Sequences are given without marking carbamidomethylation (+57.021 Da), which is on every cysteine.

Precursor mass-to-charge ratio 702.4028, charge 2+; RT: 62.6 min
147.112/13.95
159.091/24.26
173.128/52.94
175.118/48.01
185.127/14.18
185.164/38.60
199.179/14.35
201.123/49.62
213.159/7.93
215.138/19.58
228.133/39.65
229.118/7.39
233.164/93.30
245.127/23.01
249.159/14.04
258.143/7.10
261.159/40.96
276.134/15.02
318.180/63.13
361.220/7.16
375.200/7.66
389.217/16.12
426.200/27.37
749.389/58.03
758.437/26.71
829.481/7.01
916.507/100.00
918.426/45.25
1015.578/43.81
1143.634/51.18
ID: LFGAVSAAAIADAVK (probable)
Elemental formula: C64H106N16O19; Calculated mass: 1402.7820 Da; Error: +6.4 ppm; Matched intensity: 56%; Bonds covered: 7 of 14; Observed mass: 1402.791 Da; Residues whose order the peaks leave open: L1-F2, A8-V14
Interpreted peaks: y1 (147.112), int AI (185.127), int GAV (228.133), a2 (233.164), int AVS (258.143), b2 (261.159), int FGA (276.134), b3 (318.180), a4 (361.220), int FGAV (375.200), b4 (389.217), y8 (758.437), y9 (829.481), y10 (916.507), y11 (1015.578), y13 (1143.634)

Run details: Peptides were produced with trypsin as the protease. Instrument = Q Exactive HF.